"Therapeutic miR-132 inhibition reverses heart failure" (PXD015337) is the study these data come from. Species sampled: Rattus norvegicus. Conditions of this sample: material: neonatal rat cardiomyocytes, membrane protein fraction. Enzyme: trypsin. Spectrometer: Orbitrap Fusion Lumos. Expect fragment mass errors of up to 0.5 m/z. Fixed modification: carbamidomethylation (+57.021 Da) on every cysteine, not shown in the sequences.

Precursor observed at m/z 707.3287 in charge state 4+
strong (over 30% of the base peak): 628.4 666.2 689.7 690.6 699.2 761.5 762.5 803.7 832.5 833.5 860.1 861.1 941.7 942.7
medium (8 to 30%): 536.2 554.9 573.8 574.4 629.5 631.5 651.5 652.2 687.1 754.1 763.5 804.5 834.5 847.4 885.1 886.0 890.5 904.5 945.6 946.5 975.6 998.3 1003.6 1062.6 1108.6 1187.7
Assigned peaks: 761.5 = y6 | 832.5 = y7 | 945.6 = y8 | 1108.6 = y9 | 554.9 = y9++ | 754.1 = b13++ | 803.7 = b14++ | 536.2 = b14+++ | 860.1 = b15++ | 941.7 = b16++ | 998.3 = b17++ | 847.4 = b22+++ | 885.1 = b23+++ | 628.4 = b16+++ or y5-H2O | 689.7 = b18+++ or b12++ | 946.5 = y8 iso1
ID: THNTCKAEGSEYQVLYIADDNEIR 90%
PTMs: only the fixed ones
Precursor mass error: -2.5 ppm
Backbone bonds with an ion: 8 of 23
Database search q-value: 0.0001
Protein match: Prolow-density lipoprotein receptor-related protein 1 (Lrp1, G3V928)
Residues: 3857-3880
Precursor neutral mass: 2825.286 Da